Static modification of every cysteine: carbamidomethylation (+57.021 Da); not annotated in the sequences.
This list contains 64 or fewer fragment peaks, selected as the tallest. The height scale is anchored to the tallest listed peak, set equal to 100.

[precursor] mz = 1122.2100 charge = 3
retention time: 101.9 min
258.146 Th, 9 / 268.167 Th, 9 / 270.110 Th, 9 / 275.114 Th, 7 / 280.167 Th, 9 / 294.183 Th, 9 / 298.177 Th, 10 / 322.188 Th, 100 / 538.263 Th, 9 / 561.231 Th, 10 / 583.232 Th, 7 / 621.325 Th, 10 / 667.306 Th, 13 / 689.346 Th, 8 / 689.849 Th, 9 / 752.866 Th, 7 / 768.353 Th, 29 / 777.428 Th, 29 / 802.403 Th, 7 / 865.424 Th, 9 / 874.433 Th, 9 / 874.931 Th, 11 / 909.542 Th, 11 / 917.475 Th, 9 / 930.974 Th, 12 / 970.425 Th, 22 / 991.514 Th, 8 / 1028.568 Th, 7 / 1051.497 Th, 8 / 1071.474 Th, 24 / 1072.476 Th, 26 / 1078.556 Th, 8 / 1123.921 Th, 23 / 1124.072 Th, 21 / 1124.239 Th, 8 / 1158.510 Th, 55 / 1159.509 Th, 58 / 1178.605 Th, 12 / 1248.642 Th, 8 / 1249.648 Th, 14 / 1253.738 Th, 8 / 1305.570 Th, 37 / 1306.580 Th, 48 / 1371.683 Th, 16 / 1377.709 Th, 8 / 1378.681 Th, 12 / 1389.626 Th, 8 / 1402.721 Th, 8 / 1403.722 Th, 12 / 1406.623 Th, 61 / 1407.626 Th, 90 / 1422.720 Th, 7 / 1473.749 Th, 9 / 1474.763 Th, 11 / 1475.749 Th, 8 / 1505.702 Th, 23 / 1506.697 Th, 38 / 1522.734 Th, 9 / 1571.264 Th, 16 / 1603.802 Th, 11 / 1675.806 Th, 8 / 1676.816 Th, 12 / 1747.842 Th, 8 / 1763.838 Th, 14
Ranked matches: {"GPAPLSLALAHCDVAESGLVTFSTW(+15.99)TETDFR": 0.40}
Observed mass: 3363.608 Da
Explained peaks: 322.188 y2 | 538.263 y4 | 667.306 y5 | 768.353 y6 | 970.425 y7 | 1071.474 y8 | 1158.510 y9 | 1305.570 y10 | 1406.623 y11 | 1505.702 y12 | 1675.806 y14 | 1402.721 b14 | 1473.749 b15 | 258.146 internal-SGL | 280.167 internal-PLS-H2O | 298.177 internal-PLS | 1072.476 y8 M+1 | 1159.509 y9 M+1 | 1306.580 y10 M+1 | 1403.722 b14 M+1 | 1407.626 y11 M+1 | 1474.763 b15 M+1 | 1506.697 y12 M+1 | 1676.816 y14 M+1

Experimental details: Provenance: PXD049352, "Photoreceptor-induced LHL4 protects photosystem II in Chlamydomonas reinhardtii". Species: Chlamydomonas reinhardtii. The study examines how the LHC-like protein LHL4, induced by UV-B and blue light photoreceptor signalling in Chlamydomonas reinhardtii, protects photosystem II under light stress. Crosslinking mass spectrometry was applied to LHL4-containing blue native gel bands from thylakoids to map its interaction with monomeric photosystem II core complexes. Proteolytic enzyme: trypsin. Acquisition was done on Orbitrap Exploris 480.